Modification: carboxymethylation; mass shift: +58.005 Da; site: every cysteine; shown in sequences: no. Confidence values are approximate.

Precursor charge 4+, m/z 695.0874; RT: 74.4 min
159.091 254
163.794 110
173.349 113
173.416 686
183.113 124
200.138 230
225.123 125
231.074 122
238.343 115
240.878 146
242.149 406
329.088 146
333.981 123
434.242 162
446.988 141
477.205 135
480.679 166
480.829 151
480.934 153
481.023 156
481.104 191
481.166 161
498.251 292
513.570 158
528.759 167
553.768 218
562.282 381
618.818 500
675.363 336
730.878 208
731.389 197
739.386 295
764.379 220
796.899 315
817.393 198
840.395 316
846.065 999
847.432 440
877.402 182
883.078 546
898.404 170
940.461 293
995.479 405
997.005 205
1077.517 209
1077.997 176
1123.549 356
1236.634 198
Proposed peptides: {"LQSGTHCLWTDQLLQGSEKGFQSR": 0.99}
Modified residues: only the fixed ones
Formula: C119H185N35O40S
Error: -1.2 ppm
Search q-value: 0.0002
Precursor neutral mass: 2776.320 Da
Stretches of unproven order: L1-Q2, S3-T5, G16-R24
Labelled peaks: y9 = 995.479, y9 2+ = 498.251, y10 = 1123.549, y10 2+ = 562.282, y11 = 1236.634, y11 2+ = 618.818, y12 2+ = 675.363, y13 2+ = 739.386, y14 2+ = 796.899, y15 2+ = 847.432, y16 2+ = 940.461, y17 2+ = 997.005, y18 2+ = 1077.517, y19 3+ = 764.379, y22 3+ = 846.065, b2 = 242.149, b8 = 898.404, y10-NH3 2+ = 553.768, y13-NH3 2+ = 730.878, b2-NH3 = 225.123, imm. W = 159.091

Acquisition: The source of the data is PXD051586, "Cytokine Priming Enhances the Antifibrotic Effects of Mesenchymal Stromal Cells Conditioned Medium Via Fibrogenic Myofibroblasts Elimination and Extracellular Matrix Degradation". Source organism: Homo sapiens. Sample details: strain: adipose-derived mesenchymal stromal cells; material: conditioned medium; treatment: none (resting); extract: proteins retained on 3 kDa filter. Enzyme: trypsin. Which instrument? Orbitrap Fusion.